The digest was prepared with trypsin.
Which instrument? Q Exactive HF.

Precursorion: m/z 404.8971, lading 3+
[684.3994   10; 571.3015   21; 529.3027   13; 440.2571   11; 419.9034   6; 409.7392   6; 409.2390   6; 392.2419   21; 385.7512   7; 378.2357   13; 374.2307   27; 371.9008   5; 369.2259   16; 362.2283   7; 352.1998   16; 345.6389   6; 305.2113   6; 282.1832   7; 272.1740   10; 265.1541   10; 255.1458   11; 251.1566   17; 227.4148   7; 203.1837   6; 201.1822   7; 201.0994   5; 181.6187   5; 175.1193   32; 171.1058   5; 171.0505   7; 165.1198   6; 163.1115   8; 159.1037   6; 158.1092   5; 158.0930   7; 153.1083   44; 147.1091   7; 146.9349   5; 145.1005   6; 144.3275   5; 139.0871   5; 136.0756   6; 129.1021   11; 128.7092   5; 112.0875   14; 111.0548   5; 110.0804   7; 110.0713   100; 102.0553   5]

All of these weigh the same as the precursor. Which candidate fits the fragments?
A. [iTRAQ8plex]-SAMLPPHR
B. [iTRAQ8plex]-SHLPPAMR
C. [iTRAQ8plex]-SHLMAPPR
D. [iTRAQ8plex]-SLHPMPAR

C. How many b and y ions match? 2 for A, 6 for B, 9 for C and 3 for D.

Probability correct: 0.99
Marked peaks:
175.12: y(1)
272.17: y(2)
369.23: y(3)
440.26: y(4)
571.30: y(5)
684.40: y(6)
392.24: b(1)
529.30: b(2)
265.15: b(2)++
158.09: y(1)-NH3
255.15: y(2)-NH3
352.20: y(3)-NH3
110.07: imm(H)
112.09: imm(R-NH3)
305.21: intact tag